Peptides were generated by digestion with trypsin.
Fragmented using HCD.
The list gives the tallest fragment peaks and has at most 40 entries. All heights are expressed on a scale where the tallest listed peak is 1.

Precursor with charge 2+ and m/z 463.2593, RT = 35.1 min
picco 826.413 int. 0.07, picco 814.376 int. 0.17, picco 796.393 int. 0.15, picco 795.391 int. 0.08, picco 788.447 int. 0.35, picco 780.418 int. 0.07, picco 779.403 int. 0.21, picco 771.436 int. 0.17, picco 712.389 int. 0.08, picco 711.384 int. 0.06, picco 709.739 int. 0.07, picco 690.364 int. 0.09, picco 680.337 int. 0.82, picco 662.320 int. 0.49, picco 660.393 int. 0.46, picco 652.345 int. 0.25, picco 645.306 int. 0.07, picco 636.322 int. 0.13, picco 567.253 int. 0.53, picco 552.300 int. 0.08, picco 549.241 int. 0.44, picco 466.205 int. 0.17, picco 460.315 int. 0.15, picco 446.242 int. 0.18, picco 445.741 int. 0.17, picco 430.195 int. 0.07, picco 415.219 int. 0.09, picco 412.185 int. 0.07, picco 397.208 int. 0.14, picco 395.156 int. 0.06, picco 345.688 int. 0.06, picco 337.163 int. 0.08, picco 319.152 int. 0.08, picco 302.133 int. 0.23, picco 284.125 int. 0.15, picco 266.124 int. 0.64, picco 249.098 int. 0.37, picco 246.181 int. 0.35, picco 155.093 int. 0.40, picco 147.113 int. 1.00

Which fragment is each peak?
y1+ at 147.11; y2+ at 246.18; b2-NH3+ at 249.10; b2+ at 266.12; AET-H2O internal at 284.13; AET internal at 302.13; b3-H2O+ at 319.15; b3+ at 337.16; AETL internal at 415.22; QAET internal at 430.20; y4+ at 460.32; b4+ at 466.21; b5-H2O+ at 549.24; b5+ at 567.25; a6+ at 652.35; y6+ at 660.39; b6-H2O+ at 662.32; b6+ at 680.34; b7+ at 779.40; y7+ at 788.45

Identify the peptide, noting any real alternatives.
HQAETLVK
Confidence: secure

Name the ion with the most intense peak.
The peak at m/z 147.113 is y1+: the last residue (K), charge 1+.